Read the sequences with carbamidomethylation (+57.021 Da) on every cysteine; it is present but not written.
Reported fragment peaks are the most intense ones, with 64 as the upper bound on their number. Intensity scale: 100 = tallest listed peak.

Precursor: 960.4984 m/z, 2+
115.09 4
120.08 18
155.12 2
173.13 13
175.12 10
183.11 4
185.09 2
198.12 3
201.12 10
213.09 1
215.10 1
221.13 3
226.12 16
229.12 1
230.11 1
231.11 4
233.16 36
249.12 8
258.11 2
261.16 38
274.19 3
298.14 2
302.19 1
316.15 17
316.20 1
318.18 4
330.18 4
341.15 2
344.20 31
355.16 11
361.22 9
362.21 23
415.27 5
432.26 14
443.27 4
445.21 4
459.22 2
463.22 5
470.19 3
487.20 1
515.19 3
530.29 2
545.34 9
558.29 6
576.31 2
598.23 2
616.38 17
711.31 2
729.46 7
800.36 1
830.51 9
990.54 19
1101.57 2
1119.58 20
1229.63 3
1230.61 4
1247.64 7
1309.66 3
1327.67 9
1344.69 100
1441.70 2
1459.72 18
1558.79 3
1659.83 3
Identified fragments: 175.12 is y1+, 274.19 is y2+, 361.22 is y3+, 432.26 is y4+, 545.34 is y5+, 616.38 is y6+, 729.46 is y7+, 830.51 is y8+, 990.54 is y9+, 1119.58 is y10+, 1247.64 is y11+, 1344.69 is y12+, 1459.72 is y13+, 1558.79 is y14+, 1659.83 is y15+, 261.16 is b2+, 362.21 is b3+, 576.31 is b5+, 1101.57 is y10-H2O+, 1229.63 is y11-H2O+, 1230.61 is y11-NH3+, 1327.67 is y12-NH3+, 1441.70 is y13-H2O+, 344.20 is b3-H2O+, 443.27 is b4-H2O+, 558.29 is b5-H2O+, 233.16 is a2+, 173.13 is internal TV-CO, 183.11 is internal TV-H2O, 185.09 is internal DP-CO, 198.12 is internal PQ-CO, 201.12 is internal TV, 213.09 is internal DP, 215.10 is internal VD, 221.13 is internal FT-CO, 226.12 is internal PQ, 230.11 is internal QE-CO, 231.11 is internal FT-H2O, 249.12 is internal FT, 258.11 is internal QE, 298.14 is internal TVD-H2O, 316.15 is internal TVD, 341.15 is internal DPQ, 355.16 is internal PQE, 463.22 is internal FTVD, 470.19 is internal DPQE, 515.19 is internal PQEC, 120.08 is imm. F
Top hit: LFTVDPQECTIALASVR
Conf.: 99%
Other candidates: n/a
Mods: only the fixed ones | Chemical formula: C84H138N22O27S | Monoisotopic mass: 1918.9822 Da | Mass error: -0.0 ppm | Matched intensity: 93% | Bond coverage: 15 of 16 | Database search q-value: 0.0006 | Order not fixed by the main ion series: L1-F2

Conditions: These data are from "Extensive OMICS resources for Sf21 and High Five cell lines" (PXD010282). The study covers Spodoptera frugiperda and Trichoplusia ni. The peptides result from digestion with trypsin. Note that fragments of known charge are reported as if singly charged.